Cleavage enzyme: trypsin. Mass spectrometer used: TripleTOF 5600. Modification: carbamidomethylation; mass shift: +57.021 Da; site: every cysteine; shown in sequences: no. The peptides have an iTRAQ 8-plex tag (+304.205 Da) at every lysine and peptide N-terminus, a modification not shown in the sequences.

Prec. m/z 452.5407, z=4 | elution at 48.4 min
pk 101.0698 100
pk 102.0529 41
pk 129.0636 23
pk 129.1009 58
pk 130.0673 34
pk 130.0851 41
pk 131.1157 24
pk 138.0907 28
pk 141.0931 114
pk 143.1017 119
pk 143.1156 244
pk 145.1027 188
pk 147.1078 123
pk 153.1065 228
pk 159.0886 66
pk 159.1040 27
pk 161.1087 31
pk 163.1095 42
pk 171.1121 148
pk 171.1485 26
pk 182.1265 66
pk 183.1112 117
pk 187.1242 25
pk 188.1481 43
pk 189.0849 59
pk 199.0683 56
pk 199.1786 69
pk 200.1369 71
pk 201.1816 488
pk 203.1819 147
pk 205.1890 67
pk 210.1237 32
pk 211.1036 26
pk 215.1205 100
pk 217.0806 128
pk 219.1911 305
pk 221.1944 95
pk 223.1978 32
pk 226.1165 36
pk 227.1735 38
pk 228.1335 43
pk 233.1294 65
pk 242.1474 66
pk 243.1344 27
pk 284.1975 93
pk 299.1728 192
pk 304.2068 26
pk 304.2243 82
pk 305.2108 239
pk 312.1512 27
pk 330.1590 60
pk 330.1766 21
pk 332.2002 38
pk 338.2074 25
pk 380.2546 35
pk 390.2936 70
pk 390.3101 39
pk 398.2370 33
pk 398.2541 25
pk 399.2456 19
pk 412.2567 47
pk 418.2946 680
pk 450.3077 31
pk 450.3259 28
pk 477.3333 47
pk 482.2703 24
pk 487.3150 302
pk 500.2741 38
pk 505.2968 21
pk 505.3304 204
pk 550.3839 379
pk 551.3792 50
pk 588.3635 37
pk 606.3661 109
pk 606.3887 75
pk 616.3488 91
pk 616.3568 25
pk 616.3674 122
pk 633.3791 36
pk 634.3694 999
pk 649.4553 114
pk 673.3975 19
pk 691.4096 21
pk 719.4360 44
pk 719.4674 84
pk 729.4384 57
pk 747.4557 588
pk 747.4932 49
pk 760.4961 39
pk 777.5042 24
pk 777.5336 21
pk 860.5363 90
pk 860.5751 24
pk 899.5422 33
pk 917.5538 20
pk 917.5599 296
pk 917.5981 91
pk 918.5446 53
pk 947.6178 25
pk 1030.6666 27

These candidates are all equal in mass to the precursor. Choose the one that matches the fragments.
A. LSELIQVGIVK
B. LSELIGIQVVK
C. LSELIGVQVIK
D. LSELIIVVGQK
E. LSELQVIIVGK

LSELIGIQVVK (B). Tally of matched b and y ions: 7 for A, 10 for B, 7 for C, 6 for D and 5 for E.

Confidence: 0.99
Assignments:
immonium Q 101.07
int IG 171.11
int SE-CO 189.08
int LI-CO 199.18
int QV-CO 200.14
int SE 217.08
int LI 227.17
int QV 228.13
int IQ 242.15
int EL 243.13
int LIG 284.20
int GIQ 299.17
cleaved tag 305.21
int GIQV 398.24
int IGIQ 412.26
b1 418.29
a2 477.33
b2-H2O 487.32
b2 505.33
y2 550.38
a3 606.37
b3-H2O 616.36
b3 634.37
y3 649.46
b4-H2O 729.44
b4 747.46
y4-NH3 760.50
y4 777.50
b5 860.54
b6-H2O 899.54
b6 917.56
y6 947.62